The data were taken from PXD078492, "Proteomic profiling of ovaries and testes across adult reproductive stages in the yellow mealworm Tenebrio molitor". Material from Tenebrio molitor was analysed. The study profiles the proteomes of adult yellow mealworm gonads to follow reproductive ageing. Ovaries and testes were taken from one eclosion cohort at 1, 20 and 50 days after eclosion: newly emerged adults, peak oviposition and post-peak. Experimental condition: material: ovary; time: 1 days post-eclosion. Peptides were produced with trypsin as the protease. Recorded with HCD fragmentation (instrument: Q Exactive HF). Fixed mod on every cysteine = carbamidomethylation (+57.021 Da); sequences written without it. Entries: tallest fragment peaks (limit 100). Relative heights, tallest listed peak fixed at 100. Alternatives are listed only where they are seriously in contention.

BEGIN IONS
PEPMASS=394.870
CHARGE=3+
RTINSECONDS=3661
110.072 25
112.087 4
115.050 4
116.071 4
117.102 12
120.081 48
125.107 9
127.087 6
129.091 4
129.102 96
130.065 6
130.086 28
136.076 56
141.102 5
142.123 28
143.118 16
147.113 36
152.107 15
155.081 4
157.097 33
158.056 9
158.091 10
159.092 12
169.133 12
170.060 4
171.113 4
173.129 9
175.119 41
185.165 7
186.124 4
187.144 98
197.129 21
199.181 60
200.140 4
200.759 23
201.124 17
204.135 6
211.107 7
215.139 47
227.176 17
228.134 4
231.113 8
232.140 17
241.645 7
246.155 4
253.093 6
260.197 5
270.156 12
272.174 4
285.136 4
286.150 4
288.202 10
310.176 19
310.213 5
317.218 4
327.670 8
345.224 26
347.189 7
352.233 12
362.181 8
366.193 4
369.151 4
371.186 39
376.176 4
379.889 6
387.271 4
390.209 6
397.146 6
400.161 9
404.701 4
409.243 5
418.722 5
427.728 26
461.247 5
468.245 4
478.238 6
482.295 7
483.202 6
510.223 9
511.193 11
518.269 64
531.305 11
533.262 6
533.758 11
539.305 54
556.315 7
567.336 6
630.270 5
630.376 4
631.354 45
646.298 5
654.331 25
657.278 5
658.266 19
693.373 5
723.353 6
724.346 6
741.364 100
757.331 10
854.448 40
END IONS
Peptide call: VQFDHFVYK
Posterior probability: 98%
Bonds covered: 7 of 8; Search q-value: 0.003; Precursor neutral mass: 1181.588 Da; Termini: one end was not made by the enzyme
Assignments: y1 = 147.113, y2 = 310.176, y3 = 409.243, y4 = 556.315, y5 = 693.373, y5(2+) = 347.189, y6(2+) = 404.701, y7(2+) = 478.238, b2 = 228.134, y1-18 = 129.102, y1-17 = 130.086, y8-18(2+) = 533.262, y8-17(2+) = 533.758, b2-17 = 211.107, b6-17 = 757.331, a2 = 200.140, Imm-H = 110.072, Imm-F = 120.081, Imm-Y = 136.076